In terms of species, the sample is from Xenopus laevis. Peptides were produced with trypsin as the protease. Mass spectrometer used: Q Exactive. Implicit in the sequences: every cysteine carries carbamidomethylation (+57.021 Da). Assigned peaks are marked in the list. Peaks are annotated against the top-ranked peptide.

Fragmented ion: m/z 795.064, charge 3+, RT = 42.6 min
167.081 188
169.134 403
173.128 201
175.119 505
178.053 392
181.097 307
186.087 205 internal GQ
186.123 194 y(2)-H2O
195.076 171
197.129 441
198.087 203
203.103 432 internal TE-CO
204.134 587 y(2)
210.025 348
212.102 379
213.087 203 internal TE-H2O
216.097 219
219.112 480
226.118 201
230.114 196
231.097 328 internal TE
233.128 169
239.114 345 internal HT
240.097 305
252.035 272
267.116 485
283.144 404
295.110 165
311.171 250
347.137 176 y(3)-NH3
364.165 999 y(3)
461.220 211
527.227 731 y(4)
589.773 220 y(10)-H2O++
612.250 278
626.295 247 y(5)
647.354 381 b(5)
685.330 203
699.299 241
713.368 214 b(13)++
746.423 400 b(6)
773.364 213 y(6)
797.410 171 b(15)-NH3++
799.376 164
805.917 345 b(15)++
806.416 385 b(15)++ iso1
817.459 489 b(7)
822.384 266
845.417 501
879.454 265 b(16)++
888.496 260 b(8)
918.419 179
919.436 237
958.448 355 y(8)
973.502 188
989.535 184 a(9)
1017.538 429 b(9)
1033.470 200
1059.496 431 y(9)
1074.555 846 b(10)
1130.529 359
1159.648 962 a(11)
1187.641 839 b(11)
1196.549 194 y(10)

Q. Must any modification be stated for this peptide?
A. None to report.

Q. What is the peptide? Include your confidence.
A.
1. RTELFVAAEGIHTGQFVYCGK [99%]

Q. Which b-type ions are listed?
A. b5, b6, b7, b8, b9, b10, b11, b13, b15 and b16.

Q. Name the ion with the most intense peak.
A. m/z 364.165 is assigned as y(3), that is, the last 3 residues (CGK), charge 1+.

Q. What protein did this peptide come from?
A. Large ribosomal subunit protein uL2 (rpl8, P41116), residues 72 to 92; it is shared, with other genes numbering 1.